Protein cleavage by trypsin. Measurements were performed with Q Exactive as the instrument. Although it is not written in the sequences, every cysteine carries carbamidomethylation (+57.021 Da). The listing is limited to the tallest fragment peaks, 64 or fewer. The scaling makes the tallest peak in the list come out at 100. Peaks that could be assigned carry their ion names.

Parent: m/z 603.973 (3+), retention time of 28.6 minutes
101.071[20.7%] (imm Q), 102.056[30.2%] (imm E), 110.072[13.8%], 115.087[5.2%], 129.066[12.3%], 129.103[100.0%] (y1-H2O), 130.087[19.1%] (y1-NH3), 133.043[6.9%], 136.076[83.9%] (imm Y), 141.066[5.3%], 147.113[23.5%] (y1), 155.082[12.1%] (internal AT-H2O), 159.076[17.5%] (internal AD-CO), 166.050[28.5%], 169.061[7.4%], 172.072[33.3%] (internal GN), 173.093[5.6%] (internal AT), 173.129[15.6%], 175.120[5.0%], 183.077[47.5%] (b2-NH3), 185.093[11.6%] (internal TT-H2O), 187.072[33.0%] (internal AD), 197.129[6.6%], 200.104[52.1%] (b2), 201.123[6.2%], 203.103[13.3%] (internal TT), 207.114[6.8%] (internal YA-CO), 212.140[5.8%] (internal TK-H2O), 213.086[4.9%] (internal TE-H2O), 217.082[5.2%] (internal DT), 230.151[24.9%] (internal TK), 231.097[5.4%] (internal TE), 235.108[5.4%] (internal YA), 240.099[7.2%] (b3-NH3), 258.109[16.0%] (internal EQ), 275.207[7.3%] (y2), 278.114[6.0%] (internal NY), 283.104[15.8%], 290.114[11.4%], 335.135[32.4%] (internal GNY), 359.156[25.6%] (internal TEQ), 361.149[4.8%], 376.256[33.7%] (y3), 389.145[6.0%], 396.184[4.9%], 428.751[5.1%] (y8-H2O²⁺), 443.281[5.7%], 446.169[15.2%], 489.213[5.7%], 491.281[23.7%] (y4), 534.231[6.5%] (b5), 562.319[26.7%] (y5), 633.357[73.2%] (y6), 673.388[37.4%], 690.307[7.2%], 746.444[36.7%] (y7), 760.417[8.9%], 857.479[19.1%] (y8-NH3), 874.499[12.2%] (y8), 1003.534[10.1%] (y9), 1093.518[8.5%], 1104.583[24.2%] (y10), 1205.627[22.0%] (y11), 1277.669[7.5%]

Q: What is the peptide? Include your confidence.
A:
#1 AQGNYATTEQIAADTKK [99%]